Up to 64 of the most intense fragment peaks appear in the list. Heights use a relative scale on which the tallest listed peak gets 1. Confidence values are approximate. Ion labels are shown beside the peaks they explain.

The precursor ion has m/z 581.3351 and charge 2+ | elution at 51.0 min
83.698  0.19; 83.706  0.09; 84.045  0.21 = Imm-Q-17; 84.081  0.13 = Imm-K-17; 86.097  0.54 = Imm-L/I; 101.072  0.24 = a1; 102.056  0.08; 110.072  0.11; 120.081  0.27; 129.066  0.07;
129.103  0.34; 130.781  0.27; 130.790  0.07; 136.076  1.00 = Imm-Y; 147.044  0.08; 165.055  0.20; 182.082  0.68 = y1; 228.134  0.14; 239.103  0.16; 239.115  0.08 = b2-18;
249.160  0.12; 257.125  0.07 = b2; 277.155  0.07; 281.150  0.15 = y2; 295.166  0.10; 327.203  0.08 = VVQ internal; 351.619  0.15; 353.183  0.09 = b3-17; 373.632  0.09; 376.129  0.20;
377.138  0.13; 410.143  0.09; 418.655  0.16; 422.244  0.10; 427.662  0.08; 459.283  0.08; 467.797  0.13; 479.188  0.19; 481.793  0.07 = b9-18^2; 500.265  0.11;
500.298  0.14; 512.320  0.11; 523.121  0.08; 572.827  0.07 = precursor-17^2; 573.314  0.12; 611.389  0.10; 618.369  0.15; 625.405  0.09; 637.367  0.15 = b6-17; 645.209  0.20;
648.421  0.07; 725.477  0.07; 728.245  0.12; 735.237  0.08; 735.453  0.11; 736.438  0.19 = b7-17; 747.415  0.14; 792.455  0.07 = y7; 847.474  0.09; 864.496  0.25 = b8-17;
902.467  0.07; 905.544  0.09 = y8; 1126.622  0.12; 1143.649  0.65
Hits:
* QQIGKVVQVY (99%)
Mods: none | Explained intensity: 39% | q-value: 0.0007 | Order taken from the database: G4-Q8

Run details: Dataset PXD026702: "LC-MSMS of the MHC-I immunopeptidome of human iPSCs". Material from Homo sapiens was analysed. The samples were not digested with a protease. Acquired on Q Exactive HF.